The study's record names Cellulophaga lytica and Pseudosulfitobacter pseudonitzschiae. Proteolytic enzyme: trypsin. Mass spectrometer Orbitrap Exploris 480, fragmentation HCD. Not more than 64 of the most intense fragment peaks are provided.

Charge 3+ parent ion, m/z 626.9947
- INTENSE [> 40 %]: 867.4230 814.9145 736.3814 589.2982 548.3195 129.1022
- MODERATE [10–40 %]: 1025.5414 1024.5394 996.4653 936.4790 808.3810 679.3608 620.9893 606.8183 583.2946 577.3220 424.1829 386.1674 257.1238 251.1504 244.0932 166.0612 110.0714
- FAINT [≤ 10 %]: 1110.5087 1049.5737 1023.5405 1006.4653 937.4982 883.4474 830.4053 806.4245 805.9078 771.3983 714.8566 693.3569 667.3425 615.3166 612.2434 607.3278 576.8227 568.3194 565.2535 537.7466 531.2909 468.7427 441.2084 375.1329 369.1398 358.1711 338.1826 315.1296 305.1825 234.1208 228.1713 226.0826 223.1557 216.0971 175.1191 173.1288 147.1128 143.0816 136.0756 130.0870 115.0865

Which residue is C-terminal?
Lysine, K.

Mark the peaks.
immonium H at 110.0714, y1-H2O at 129.1022, y1-NH3 at 130.0870, immonium Y at 136.0756, y1 at 147.1128, a2 at 223.1557, b2 at 251.1504, y3 at 305.1825, b3 at 338.1826, y8 2+ at 468.7427, y15 3+ at 589.2982, y10 2+ at 606.8183, prec-H2O 3+ at 620.9893, b6 at 667.3425, y6 at 693.3569, y12 2+ at 714.8566, y13 2+ at 771.3983, y14-H2O 2+ at 805.9078, y7 at 808.3810, y14 2+ at 814.9145, b7 at 830.4053, y15 2+ at 883.4474, y8 at 936.4790, y9 at 1049.5737

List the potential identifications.
IHSITDYLKDKMEASK
Confidence in the match: confident, 99%
Alternative assignments: none in contention